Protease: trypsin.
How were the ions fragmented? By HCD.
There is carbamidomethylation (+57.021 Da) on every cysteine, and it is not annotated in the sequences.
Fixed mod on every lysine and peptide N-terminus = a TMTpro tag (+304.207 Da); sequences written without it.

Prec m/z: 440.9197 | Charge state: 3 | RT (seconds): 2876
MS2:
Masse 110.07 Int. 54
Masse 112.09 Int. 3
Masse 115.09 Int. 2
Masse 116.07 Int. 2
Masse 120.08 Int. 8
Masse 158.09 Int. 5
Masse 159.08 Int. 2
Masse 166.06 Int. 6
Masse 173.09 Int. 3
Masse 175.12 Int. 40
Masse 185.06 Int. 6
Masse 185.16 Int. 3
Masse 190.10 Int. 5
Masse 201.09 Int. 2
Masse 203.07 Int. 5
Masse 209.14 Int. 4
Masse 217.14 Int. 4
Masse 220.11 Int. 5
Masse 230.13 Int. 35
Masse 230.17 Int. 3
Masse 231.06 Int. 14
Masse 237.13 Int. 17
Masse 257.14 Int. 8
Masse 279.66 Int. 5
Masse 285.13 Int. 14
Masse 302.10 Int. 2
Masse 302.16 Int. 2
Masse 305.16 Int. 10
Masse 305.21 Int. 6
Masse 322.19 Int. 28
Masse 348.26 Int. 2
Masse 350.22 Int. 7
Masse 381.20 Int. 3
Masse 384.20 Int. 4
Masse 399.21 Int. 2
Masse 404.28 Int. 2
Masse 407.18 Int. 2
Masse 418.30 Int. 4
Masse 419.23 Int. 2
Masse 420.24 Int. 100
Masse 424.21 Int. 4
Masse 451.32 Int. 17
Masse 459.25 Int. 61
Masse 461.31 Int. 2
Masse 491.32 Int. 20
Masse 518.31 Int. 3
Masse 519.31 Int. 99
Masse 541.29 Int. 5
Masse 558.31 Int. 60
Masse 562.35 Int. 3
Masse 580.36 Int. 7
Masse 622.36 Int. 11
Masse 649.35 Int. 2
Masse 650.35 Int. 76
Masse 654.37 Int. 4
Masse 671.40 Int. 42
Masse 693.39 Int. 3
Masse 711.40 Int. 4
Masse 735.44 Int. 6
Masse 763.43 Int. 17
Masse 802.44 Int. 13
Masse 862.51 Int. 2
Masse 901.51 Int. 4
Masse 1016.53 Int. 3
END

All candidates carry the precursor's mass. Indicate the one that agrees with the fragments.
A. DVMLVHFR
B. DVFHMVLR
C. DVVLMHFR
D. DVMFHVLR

A. The b and y ion matches total 14 for A, 6 for B, 9 for C and 7 for D.

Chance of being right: 99%
Marked peaks:
mz,ion
420.24,b1
519.31,b2
650.35,b3
459.25,y3
558.31,y4
110.07,Imm-H
671.40,y5
175.12,y1
230.13,y3++
322.19,y2
491.32,a2
763.43,b4
237.13,int(VH)
285.13,int(HF)
802.44,y6
622.36,a3
305.16,y2-NH3
257.14,int(HF-CO)
120.08,Imm-F
350.22,int(LVH)
305.21,tag ion
735.44,a4
541.29,y4-NH3
158.09,y1-NH3
279.66,y4++
384.20,int(VHF)
654.37,y5-NH3
901.51,y7
209.14,int(VH-CO)
112.09,Imm-R-NH3
862.51,b5